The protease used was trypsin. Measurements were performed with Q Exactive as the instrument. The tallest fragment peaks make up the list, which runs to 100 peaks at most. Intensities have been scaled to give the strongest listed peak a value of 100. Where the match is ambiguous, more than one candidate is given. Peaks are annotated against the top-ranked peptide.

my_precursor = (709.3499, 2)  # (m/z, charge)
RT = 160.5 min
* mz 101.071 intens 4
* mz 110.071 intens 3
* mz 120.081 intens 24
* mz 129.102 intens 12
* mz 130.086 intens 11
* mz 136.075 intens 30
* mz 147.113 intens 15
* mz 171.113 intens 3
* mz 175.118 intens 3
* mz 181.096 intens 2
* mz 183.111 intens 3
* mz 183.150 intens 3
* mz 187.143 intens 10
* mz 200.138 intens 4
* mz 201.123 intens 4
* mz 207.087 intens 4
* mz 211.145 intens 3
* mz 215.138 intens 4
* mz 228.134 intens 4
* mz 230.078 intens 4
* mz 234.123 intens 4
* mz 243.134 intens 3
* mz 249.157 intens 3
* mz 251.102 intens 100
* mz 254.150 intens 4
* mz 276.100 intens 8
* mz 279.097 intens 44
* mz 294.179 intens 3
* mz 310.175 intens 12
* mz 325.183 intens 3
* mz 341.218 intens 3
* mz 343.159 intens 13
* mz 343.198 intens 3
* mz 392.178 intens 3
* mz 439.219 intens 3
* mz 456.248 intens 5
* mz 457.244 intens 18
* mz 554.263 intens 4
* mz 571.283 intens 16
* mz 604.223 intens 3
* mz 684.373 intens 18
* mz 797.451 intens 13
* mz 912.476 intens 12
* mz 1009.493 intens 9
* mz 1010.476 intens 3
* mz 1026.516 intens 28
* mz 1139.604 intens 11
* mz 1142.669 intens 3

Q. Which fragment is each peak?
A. 147.113 is y1, 310.175 is y2, 457.244 is y3, 571.283 is y4, 684.373 is y5, 797.451 is y6, 912.476 is y7, 1026.516 is y8, 1139.604 is y9, 279.097 is b2, 392.178 is b3, 129.102 is y1-H2O, 130.086 is y1-NH3, 554.263 is y4-NH3, 1009.493 is y8-NH3, 604.223 is b5-NH3, 251.102 is a2, 200.138 is int. LN-CO, 228.134 is int. LN, 230.078 is int. ND, 341.218 is int. LLN, 343.159 is int. LND, 120.081 is imm(F), 136.075 is imm(Y)

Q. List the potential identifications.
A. DYLNDLLNFYK
Match probability: 90%
Not ruled out: none found

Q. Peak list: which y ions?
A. y1, y2, y3, y4, y5, y6, y7, y8 and y9.

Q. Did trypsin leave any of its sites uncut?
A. None were missed.

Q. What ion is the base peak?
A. mz=251.102; ion=a2; description=the first 2 residues (DY), charge 1+, minus CO

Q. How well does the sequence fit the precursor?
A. The calculated m/z comes out at 709.3535, for an error of -5.1 ppm.